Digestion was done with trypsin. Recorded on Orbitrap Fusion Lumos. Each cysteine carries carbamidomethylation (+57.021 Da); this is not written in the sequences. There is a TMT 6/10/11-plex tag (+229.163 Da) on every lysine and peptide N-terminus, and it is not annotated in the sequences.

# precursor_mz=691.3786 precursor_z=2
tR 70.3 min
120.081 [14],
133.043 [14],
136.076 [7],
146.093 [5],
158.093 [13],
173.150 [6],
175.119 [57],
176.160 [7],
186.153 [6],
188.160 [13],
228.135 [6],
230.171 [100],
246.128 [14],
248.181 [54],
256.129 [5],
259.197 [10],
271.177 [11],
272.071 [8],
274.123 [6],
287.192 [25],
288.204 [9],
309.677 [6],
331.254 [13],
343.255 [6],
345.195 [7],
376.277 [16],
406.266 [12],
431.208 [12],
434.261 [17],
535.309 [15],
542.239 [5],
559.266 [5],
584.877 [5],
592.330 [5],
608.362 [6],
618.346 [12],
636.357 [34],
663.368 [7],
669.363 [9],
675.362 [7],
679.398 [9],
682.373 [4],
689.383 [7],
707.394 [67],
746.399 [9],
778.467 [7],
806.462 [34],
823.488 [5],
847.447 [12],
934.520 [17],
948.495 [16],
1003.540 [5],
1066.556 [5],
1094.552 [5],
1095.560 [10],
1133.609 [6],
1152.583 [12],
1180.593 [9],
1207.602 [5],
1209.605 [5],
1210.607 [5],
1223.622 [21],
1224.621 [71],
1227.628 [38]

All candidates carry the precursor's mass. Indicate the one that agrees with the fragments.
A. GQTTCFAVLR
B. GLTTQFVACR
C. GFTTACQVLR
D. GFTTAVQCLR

Answer: D

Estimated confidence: 99%
Fragment ions: y1 = 175.119, y2 = 288.204, y5 = 675.362, y6 = 746.399, y7 = 847.447, y8 = 948.495, y9 = 1095.560, b1 = 287.192, b2 = 434.261, b3 = 535.309, b4 = 636.357, b5 = 707.394, b6 = 806.462, b7 = 934.520, b8 = 1094.552, y1-NH3 = 158.093, y2-NH3 = 271.177, y3-NH3 = 431.208, y4-NH3 = 559.266, b4-H2O = 618.346, b5-H2O = 689.383, a1 = 259.197, a2 = 406.266, a4 = 608.362, a5 = 679.398, a6 = 778.467, a8 = 1066.556, precursor-H2O++ = 682.373, int. VQ = 228.135, int. CL-CO = 246.128, int. CL = 274.123, immonium F = 120.081, immonium C(cam) = 133.043, intact tag = 230.171